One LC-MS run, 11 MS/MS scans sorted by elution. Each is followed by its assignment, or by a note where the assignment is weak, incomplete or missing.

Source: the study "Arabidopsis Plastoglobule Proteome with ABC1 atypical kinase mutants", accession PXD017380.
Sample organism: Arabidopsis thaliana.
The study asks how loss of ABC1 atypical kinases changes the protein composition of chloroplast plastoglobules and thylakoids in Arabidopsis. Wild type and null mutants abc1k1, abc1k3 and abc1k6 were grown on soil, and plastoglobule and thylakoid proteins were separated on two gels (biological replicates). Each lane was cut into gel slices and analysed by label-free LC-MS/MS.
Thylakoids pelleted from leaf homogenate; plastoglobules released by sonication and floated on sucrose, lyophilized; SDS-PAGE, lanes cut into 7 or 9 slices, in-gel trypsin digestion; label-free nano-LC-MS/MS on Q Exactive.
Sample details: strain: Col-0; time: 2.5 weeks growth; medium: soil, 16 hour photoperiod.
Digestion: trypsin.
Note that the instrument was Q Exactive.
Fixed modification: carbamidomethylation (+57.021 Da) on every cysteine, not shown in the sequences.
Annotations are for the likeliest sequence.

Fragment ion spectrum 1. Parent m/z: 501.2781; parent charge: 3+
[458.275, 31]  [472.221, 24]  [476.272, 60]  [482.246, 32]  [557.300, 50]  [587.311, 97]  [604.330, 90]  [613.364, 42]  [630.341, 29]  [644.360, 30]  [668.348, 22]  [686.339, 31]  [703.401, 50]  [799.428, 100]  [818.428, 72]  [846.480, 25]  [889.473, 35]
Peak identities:
m/z 476.272: y4
m/z 604.330: y5 +Q
m/z 703.401: y6 +V
m/z 818.428: y7 +D
m/z 889.473: y8 +A
m/z 630.341: y11^2 +KEI
m/z 613.364: b5
m/z 799.428: b7 +AD
m/z 587.311: y5-17
m/z 557.300: y10-18^2
Peptide matches: {"LEKEIADVQEISK": "99%"}
Monoisotopic mass: 1500.8035 Da | Bond coverage: 6 of 12 | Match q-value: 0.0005 | Residues whose order the peaks leave open: L1-E2, K3-I5, E10-K13

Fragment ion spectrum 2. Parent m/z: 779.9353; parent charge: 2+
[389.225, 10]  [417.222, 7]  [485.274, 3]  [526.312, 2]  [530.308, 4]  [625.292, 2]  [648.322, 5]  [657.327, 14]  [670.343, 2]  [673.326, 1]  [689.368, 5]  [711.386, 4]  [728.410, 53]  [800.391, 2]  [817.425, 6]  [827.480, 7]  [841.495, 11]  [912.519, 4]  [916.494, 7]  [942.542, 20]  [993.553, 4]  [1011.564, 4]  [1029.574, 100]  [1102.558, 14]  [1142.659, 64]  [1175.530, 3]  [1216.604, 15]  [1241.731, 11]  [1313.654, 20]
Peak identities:
m/z 728.410: y6
m/z 841.495: y7 +I
m/z 942.542: y8 +T
m/z 1029.574: y9 +S
m/z 1142.659: y10 +I
m/z 1241.731: y11 +V
m/z 711.386: y6-17
m/z 1011.564: y9-18
Peptide matches: {"YGPVISTIPQQLSR": "90%"}
Monoisotopic mass: 1557.8515 Da | Bond coverage: 6 of 13 | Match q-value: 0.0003 | Residues whose order the peaks leave open: Y1-P3, P9-R14

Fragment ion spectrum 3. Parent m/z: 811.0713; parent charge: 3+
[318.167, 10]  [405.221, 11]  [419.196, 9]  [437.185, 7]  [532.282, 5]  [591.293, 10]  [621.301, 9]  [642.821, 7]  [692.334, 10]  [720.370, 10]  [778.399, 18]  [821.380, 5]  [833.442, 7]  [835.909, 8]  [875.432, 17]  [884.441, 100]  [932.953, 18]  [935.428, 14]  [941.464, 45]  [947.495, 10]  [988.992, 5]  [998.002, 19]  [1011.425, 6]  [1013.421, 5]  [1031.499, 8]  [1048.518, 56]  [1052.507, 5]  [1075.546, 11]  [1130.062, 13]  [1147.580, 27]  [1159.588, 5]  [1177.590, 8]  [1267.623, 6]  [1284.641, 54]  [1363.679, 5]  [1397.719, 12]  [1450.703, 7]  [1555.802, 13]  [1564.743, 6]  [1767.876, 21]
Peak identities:
m/z 591.293: y5
m/z 692.334: y6 +T
m/z 821.380: y7 +E
m/z 935.428: y8 +N
m/z 1048.518: y9 +L
m/z 1397.719: y12 +IHV
m/z 1555.802: y14 +GT
m/z 778.399: y14^2
m/z 835.909: y15^2 +D
m/z 1767.876: y16 +P
m/z 884.441: y16^2
m/z 941.464: y17^2 +N
m/z 998.002: y18^2 +L
m/z 1130.062: y20^2 +YT
m/z 1147.580: b11
m/z 1284.641: b12 +H
m/z 642.821: b12^2
m/z 1031.499: y9-17
m/z 1267.623: y11-17
m/z 875.432: y16-18^2
m/z 932.953: y17-17^2
m/z 988.992: y18-18^2
m/z 419.196: b4-18
m/z 532.282: b5-18
m/z 621.301: internal-PDGTIH
Peptide matches: {"ATYTLNPDGTIHVLNETWSNGK": "99%"}
Monoisotopic mass: 2430.1816 Da | Bond coverage: 14 of 21 | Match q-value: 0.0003 | Residues whose order the peaks leave open: A1-T2, Y3-T4, G9-T10, W18-K22

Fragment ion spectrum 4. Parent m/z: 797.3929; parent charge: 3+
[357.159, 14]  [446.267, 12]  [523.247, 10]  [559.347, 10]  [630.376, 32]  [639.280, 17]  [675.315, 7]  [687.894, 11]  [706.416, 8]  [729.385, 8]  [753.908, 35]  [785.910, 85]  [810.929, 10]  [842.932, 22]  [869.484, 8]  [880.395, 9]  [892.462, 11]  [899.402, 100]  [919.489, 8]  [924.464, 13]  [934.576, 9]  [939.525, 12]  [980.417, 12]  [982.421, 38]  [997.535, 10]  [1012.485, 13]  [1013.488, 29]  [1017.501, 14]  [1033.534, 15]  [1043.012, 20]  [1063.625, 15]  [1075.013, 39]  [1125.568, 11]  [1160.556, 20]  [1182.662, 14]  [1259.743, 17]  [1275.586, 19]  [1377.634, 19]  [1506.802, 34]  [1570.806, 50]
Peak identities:
m/z 446.267: y4
m/z 559.347: y5 +L
m/z 706.416: y6 +F
m/z 869.484: y7 +Y
m/z 997.535: y8 +Q
m/z 1182.662: y10 +GK
m/z 1570.806: y14
m/z 785.910: y14^2
m/z 842.932: y15^2 +N
m/z 924.464: y16^2 +Y
m/z 1017.501: y17^2 +W
m/z 1075.013: y18^2 +D
m/z 1506.802: y14-64
m/z 753.908: y14-64^2
m/z 810.929: y15-64^2
m/z 892.462: y16-64^2
m/z 1043.012: y18-64^2
m/z 899.402: b7-18
Peptide matches: {"LQDWYNPGSM[Oxidation]GKQYFLGLEK": "98%"}
Monoisotopic mass: 2389.1413 Da | Bond coverage: 11 of 19 | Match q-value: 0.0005 | Residues whose order the peaks leave open: L1-Q2, P7-M10, G11-K12, G17-K20

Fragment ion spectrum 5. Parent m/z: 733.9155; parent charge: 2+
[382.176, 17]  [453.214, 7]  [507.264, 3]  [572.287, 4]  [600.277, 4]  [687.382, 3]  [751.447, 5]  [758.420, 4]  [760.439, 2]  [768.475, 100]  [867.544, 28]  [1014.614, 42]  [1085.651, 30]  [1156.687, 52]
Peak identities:
m/z 768.475: y7
m/z 867.544: y8 +V
m/z 1014.614: y9 +F
m/z 1085.651: y10 +A
m/z 1156.687: y11 +A
m/z 382.176: b3 +YFA
m/z 453.214: b4 +A
m/z 751.447: y7-17
Peptide matches: {"YFAAFVPLVNGLR": "90%"}
Monoisotopic mass: 1465.8082 Da | Bond coverage: 5 of 12 | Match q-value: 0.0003 | Residues whose order the peaks leave open: Y1-F2, P7-R13

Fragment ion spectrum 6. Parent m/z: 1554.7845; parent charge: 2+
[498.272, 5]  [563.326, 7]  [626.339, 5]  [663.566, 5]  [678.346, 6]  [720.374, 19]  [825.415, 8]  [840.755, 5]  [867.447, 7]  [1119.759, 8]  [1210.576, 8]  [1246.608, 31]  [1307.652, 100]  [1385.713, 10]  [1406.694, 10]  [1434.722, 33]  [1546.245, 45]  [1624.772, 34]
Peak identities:
m/z 825.415: y7
m/z 1210.576: y11
m/z 1307.652: y12 +P
m/z 1406.694: y13 +V
m/z 1624.772: y15 +AM[Oxidation]
m/z 1385.713: y26^2
m/z 867.447: b9
m/z 1546.245: precursor-17^2
m/z 498.272: internal-PPVGF
Peptide matches: {"GPSPPVGFQVAANYVAM[Oxidation]VPSGQIFDSSLEK": "60%"}

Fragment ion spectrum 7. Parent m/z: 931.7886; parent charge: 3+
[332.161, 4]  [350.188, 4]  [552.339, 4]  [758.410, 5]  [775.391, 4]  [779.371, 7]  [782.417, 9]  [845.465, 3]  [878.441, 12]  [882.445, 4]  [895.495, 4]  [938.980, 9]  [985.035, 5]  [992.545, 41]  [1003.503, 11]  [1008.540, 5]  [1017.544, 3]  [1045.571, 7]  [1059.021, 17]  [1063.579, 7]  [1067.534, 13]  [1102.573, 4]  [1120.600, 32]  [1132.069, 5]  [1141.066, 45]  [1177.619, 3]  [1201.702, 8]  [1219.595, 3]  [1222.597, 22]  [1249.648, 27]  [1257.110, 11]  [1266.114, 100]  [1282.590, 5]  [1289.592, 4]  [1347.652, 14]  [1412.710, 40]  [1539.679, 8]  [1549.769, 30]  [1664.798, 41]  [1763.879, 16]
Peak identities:
m/z 782.417: y6
m/z 895.495: y7 +L
m/z 992.545: y8 +P
m/z 1063.579: y9 +A
m/z 1120.600: y10 +G
m/z 1249.648: y11 +E
m/z 1412.710: y12 +Y
m/z 1549.769: y13 +H
m/z 775.391: y13^2
m/z 1664.798: y14 +D
m/z 1763.879: y15 +V
m/z 882.445: y15^2
m/z 938.980: y16^2 +L
m/z 1003.503: y17^2 +E
m/z 1067.534: y18^2 +Q
m/z 1141.066: y19^2 +F
m/z 1222.597: y20^2 +Y
m/z 1266.114: y21^2 +S
m/z 1347.652: y22^2 +Y
m/z 1045.571: y9-18
m/z 1059.021: y18-17^2
m/z 1132.069: y19-18^2
m/z 1257.110: y21-18^2
m/z 332.161: b3-18
Peptide matches: {"VYSYFQELVDHYEGAPLTEYTLR": "99%"}
Monoisotopic mass: 2792.3334 Da | Bond coverage: 17 of 22 | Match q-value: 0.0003 | Residues whose order the peaks leave open: T18-R23

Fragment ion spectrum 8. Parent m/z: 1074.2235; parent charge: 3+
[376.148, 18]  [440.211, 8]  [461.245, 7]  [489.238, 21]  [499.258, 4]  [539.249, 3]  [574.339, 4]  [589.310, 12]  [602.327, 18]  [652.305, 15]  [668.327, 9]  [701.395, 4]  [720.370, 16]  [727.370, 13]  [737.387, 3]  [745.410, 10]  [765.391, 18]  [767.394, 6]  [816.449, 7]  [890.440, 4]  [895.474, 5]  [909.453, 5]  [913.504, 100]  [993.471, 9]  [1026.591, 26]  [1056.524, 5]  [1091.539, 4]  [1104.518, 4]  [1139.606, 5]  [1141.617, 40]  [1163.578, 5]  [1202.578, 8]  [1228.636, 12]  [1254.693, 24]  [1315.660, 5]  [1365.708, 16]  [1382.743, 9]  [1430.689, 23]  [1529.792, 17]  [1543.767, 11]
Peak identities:
m/z 589.310: y5
m/z 745.410: y7 +GV
m/z 816.449: y8 +A
m/z 913.504: y9 +P
m/z 1026.591: y10 +L
m/z 1141.617: y11 +D
m/z 1254.693: y12 +L
m/z 1382.743: y13 +Q
m/z 1529.792: y14 +M[Oxidation]
m/z 1228.636: y23^2
m/z 376.148: b3 +M[Oxidation]ID
m/z 489.238: b4 +I
m/z 602.327: b5 +L
m/z 765.391: b6 +Y
m/z 895.474: y9-18
m/z 1365.708: y13-17
m/z 461.245: a4
m/z 737.387: a6
Peptide matches: {"M[Oxidation]IDILYPTAQTIDSLM[Oxidation]QLDLPAGVDVEVK": "90%"}
Monoisotopic mass: 3219.6295 Da | Bond coverage: 13 of 28 | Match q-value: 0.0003 | Residues whose order the peaks leave open: M1-D3, P7-L15, G23-V24, D25-K29

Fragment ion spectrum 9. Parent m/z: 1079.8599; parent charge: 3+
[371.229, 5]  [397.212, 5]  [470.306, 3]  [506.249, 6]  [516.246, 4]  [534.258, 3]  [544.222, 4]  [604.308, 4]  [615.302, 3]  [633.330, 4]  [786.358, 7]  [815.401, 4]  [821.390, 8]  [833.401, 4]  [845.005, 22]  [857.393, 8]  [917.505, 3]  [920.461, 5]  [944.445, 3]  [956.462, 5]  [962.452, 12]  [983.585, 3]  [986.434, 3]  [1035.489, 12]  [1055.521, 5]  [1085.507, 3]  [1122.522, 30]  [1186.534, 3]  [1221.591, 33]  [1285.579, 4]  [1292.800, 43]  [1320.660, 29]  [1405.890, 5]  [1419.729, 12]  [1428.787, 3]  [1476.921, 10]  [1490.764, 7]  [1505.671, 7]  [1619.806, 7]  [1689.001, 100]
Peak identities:
m/z 506.249: y4
m/z 821.390: y7 +SEV
m/z 920.461: y8 +V
m/z 1035.489: y9 +D
m/z 1122.522: y10 +S
m/z 1221.591: y11 +V
m/z 1320.660: y12 +V
m/z 1419.729: y13 +V
m/z 1490.764: y14 +A
m/z 1619.806: y15 +E
m/z 534.258: b5
m/z 633.330: b6 +V
m/z 833.401: b8 +EA
m/z 962.452: b9 +E
m/z 1505.671: b14
m/z 516.246: b5-18
m/z 815.401: b8-18
m/z 944.445: b9-18
Peptide matches: {"FAESVVEAEPETTDIEAVVVSDVSEVTEEK": "99%"}
Monoisotopic mass: 3236.5348 Da | Bond coverage: 15 of 29 | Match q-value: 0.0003 | Residues whose order the peaks leave open: F1-V5, E7-A8, P10-D14, S24-V26, T27-K30
Apparently also in the isolation window: IVTGVPDAIPVIGSPLVELLR [z=2] - b4 371.229, y12 1292.800, y13 1405.890, y14 1476.921, y16 1689.001

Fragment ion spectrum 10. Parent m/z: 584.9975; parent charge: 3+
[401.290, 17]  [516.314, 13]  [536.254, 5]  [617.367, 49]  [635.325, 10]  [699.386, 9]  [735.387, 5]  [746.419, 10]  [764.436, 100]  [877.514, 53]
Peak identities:
m/z 401.290: y3 +LLR
m/z 516.314: y4 +D
m/z 617.367: y5 +T
m/z 764.436: y6 +F
m/z 877.514: y7 +L
m/z 536.254: b5
m/z 635.325: b6 +V
m/z 746.419: y6-18
m/z 699.386: b8-64
Peptide matches: {"FAM[Oxidation]LGVAGILFTDLLR": "90%"}
Monoisotopic mass: 1751.9644 Da | Bond coverage: 7 of 15 | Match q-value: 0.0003 | Residues whose order the peaks leave open: F1-G5, A7-I9, L14-R16

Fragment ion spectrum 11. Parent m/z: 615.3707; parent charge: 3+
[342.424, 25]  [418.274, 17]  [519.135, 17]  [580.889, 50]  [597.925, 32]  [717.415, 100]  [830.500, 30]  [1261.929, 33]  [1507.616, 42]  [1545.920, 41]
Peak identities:
m/z 418.274: y4
m/z 717.415: y7 +GEI
m/z 830.500: y8 +I
Peptide matches: {"LAQLGIAFSLIGEIITGK": "60%"}